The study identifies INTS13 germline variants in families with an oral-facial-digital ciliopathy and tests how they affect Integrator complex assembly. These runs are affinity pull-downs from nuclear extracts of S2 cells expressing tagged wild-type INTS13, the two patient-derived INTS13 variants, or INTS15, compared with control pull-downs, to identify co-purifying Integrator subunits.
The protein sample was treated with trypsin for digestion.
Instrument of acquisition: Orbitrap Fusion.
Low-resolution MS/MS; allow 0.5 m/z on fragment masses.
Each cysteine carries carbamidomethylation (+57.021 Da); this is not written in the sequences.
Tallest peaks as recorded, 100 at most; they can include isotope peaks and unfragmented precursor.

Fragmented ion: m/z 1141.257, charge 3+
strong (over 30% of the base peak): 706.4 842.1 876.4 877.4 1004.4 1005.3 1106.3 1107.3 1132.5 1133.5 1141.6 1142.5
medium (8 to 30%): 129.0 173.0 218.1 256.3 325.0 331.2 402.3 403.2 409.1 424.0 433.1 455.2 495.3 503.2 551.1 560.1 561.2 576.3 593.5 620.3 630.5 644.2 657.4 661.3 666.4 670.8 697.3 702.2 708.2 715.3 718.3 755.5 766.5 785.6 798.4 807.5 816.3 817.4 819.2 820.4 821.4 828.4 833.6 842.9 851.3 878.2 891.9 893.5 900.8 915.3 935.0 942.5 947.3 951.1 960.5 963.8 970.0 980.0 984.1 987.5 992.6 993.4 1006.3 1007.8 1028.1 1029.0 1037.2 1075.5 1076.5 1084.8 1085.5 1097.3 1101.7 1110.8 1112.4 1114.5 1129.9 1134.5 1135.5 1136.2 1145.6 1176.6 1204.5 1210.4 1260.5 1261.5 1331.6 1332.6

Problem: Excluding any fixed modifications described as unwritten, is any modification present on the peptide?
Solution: No, there is none to report.

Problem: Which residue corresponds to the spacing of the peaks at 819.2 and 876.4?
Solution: The gap comes to 57.2. The residue that fits is glycine (G), residue mass 57.0.

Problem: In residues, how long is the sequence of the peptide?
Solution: Residue count: 38.

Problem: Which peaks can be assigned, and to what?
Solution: 129.0 = y1-H2O | 218.1 = y2 | 331.2 = y3 or y7++ | 402.3 = y4 | 433.1 = b3 | 503.2 = y5 | 560.1 = y6 | 661.3 = y7 | 666.4 = y17++ | 715.3 = b14++ | 718.3 = y8 | 816.3 = b16++ | 819.2 = y9 | 828.4 = b7 | 876.4 = y10 | 877.4 = y10 isotope | 947.3 = y11 | 1004.4 = y12 | 1005.3 = y12 isotope | 1075.5 = y13 | 1085.5 = b10 | 1114.5 = y14-H2O | 1132.5 = y14 | 1133.5 = y14 isotope | 1145.6 = b24++ | 1260.5 = y16 | 1331.6 = y17 | 1332.6 = y17 isotope

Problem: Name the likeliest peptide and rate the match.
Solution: EFRPAVQSAVTATATTSVTTAAGAGAGAGTGTGTALAK
Confidence in the match: 99%

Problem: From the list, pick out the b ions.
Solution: b3, b7, b10, b14, b16 and b24.

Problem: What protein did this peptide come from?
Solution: Protein suppressor 2 of zeste (Su(z)2, P25172, Drosophila melanogaster), residues 1012 to 1049; number of other genes with the same peptide: 6.

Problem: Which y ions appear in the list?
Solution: y2, y4, y5, y6, y7, y8, y9, y10, y11, y12, y13, y14, y16 and y17.

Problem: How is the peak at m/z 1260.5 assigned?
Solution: The ion observed at m/z 1260.5 is y16. It represents the last 16 residues (GAGAGAGTGTGTALAK), charge 1+.